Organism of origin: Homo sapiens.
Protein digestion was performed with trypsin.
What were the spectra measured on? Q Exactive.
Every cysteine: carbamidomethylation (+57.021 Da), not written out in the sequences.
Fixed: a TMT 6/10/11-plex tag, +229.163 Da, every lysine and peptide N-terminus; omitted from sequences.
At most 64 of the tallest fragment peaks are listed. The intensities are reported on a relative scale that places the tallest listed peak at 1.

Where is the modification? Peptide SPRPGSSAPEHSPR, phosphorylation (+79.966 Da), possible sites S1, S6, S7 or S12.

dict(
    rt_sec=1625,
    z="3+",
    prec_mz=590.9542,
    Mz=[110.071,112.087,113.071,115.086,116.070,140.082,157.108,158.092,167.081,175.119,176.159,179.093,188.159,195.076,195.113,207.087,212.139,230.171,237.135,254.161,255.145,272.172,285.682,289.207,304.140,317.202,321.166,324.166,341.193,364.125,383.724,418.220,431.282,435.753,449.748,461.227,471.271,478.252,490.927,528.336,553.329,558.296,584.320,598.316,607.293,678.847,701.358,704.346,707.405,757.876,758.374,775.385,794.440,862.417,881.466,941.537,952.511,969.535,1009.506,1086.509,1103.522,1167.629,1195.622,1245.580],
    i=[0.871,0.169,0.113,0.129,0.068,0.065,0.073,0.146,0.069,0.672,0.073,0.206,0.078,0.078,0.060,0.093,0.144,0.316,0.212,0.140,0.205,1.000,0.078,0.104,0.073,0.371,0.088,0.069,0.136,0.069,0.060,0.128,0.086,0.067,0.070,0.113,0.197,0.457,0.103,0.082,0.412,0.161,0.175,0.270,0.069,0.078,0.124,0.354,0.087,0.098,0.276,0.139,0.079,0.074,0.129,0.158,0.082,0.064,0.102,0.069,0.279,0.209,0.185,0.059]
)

The modified site is S12, giving SPRPGSSAPEHS(ph)PR. S12 fits b7++ at 449.748, b10++ at 598.316 and b10 at 1195.622; the alternative, S7, fails to. Judged by b7++ at 449.748, b10++ at 598.316 and b10 at 1195.622, the fit is to S12 and not to S6. The ions b1 at 317.202, b10++ at 598.316 and b10 at 1195.622 fit S12 and not S1.

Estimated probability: 0.99
Annotated peaks:
110.071  immonium H
112.087  immonium R-NH3
157.108  y1-H2O
158.092  y1-NH3
175.119  y1
230.171  cleaved tag
254.161  y2-H2O
255.145  y2-NH3
272.172  y2
285.682  b3++
289.207  a1
317.202  b1
341.193  y3-H3PO4
449.748  b7++
478.252  y4-H3PO4
553.329  b3-NH3
558.296  precursor-H3PO4+++
598.316  b10++
607.293  y5-H3PO4
678.847  y13-H3PO4++
701.358  b12-H3PO4++
704.346  y6-H3PO4
707.405  b5-NH3
775.385  y7-H3PO4
794.440  b6-NH3
862.417  y8-H3PO4
881.466  b7-NH3
941.537  a8
952.511  b8-NH3
969.535  b8
1103.522  y11-H3PO4
1167.629  a10
1195.622  b10